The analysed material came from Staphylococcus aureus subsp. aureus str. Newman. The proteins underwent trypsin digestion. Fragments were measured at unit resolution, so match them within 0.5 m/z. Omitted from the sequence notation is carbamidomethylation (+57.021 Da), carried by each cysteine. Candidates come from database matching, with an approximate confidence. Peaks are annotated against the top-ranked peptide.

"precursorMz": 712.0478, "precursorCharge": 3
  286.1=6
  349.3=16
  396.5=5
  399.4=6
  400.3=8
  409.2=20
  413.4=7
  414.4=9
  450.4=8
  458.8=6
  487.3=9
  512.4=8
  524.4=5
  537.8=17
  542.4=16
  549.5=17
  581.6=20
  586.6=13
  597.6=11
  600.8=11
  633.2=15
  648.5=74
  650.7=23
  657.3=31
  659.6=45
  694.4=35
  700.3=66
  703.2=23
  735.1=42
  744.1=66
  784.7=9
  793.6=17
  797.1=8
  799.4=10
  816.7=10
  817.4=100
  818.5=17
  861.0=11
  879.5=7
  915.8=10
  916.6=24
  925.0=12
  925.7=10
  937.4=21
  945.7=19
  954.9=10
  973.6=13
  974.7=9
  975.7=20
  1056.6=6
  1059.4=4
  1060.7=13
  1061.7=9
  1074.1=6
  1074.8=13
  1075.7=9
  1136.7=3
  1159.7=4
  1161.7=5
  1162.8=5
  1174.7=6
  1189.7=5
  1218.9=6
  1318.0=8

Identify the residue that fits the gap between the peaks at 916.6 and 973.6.
Observed 57.0, residue mass 57.0, matched to glycine (G).

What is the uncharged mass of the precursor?
2133.122 Da = 3 × (m/z − 1.00728).

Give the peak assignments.
817.4 y6
648.5 b6
744.1 y13++
659.6 b13++
735.1 y13-H2O++
657.3 y5
916.6 y7
650.7 b13-H2O++
409.2 y6++
581.6 b11++
975.7 b18++
945.7 b9
818.5 y6 13C
537.8 y9++
549.5 b5
793.6 y14++
542.4 y4
1060.7 b10
973.6 y8
925.0 b17++
861.0 b16++
799.4 y6-H2O
974.7 y8 13C
784.7 y14-H2O++
414.4 y3
1061.7 b10 13C
487.3 y8++
797.1 b15++
450.4 b4
1318.0 b13
458.8 y7++
286.1 y2
1218.9 b12
1056.6 y9-H2O
1189.7 y10
524.4 y4-H2O
1161.7 b11
396.5 y3-H2O

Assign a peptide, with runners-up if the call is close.
K(+8.01)LISVVPSIDTGVCDQQTR(+10.01) (confident, 99%)